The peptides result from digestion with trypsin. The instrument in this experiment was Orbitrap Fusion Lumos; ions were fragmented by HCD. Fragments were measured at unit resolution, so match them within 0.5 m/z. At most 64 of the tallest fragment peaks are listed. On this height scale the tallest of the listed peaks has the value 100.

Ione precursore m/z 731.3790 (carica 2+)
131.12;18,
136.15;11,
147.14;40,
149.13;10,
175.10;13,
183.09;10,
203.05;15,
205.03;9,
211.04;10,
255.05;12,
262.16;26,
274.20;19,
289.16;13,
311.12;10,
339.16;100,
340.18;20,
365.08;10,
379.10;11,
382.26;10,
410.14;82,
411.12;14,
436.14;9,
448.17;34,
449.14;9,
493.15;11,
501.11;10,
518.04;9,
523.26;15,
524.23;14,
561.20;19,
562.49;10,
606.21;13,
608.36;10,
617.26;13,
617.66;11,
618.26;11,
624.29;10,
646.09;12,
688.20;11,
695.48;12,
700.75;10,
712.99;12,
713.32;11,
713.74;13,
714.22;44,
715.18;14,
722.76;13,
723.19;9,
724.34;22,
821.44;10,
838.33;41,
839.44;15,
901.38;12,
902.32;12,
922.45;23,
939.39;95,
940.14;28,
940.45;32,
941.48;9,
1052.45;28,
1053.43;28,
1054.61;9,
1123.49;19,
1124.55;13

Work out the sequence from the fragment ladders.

The precursor appears at m/z 731.3790 with charge 2+; its neutral mass is 1460.743 Da.

Reading from the C-terminal end, the y series starts at water plus a proton (19.018):
y1 175.10: +156.08 = R
y2 262.16: +87.06 = S
y3 448.17: +186.01 = W
y4 561.20: +113.03 = L/I
y5 724.34: +163.14 = Y
y6 838.33: +113.99 = N
y7 939.39: +101.06 = T
y8 1052.45: +113.06 = L/I
y9 1123.49: +71.04 = A
Final y -> MH+: 338.26 = a stretch that the mass alone does not identify

The b series is read from the N-terminus and starts from a proton (1.007):
b2 211.04: +210.03 = a gap, perhaps L/I + P
b3 339.16: +128.12 = K/Q
b4 410.14: +70.98 = A
b5 523.26: +113.12 = L/I
b6 624.29: +101.03 = T
b8 901.38: +277.09 = a gap, perhaps N + Y

What the steps support is {210.03}(K/Q)ALTNYLWSR; they leave the rest open. L is written for L/I.

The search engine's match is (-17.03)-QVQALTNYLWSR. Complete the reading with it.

210.03: (-17.03)-QV, 210.100 by calculation
Peptide mass: 1460.741 Da (calculated).

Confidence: 99%
Labelled peaks:
m/z 136.15: Y immonium
m/z 175.10: y1
m/z 183.09: a2
m/z 211.04: b2
m/z 262.16: y2
m/z 311.12: a3
m/z 339.16: b3
m/z 410.14: b4
m/z 411.12: b4+i
m/z 448.17: y3
m/z 449.14: y3+i
m/z 523.26: b5
m/z 561.20: y4
m/z 562.49: y9^2
m/z 606.21: b6-H2O
m/z 624.29: b6
m/z 724.34: y5
m/z 838.33: y6
m/z 839.44: y6+i
m/z 901.38: b8
m/z 939.39: y7
m/z 1052.45: y8
m/z 1123.49: y9
m/z 1124.55: y9+i